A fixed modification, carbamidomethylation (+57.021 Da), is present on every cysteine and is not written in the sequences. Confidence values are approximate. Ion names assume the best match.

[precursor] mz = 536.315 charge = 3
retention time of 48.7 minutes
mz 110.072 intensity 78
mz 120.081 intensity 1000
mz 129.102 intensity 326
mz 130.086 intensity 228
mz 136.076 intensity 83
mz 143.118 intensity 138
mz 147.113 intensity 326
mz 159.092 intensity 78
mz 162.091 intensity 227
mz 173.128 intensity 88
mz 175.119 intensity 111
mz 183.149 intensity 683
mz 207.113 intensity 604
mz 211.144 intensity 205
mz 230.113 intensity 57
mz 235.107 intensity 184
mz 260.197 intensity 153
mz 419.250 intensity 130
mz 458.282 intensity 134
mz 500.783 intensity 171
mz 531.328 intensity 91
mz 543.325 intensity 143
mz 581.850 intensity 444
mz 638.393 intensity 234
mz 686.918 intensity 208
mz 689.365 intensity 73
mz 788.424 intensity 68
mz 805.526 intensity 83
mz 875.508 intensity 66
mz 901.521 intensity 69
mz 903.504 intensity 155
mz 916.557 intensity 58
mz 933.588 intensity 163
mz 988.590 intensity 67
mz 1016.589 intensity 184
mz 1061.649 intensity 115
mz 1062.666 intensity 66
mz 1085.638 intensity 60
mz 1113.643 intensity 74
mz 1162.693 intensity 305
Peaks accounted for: 147.113 y1+, 260.197 y2+, 805.526 y6+, 933.588 y7+, 1061.649 y8+, 531.328 y8++, 1162.693 y9+, 581.850 y9++, 638.393 y10++, 686.918 y11++, 458.282 y11+++, 235.107 b2+, 129.102 y1-H2O+, 130.086 y1-NH3+, 916.557 y7-NH3+, 207.113 a2+, 183.149 internal PI-CO, 211.144 internal PI, 230.113 internal TQ, 120.081 imm(F), 136.076 imm(Y)
Best hit: FSPITQQLRYLLK (very high)
Chemical formula: C76H123N19O19 | Calculated mass: 1605.9243 Da | Residues whose order the peaks leave open: F1-S2, L8-L11

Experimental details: Experimental condition: run type: standard. Dissociation method: HCD. The peptides are synthetic standards.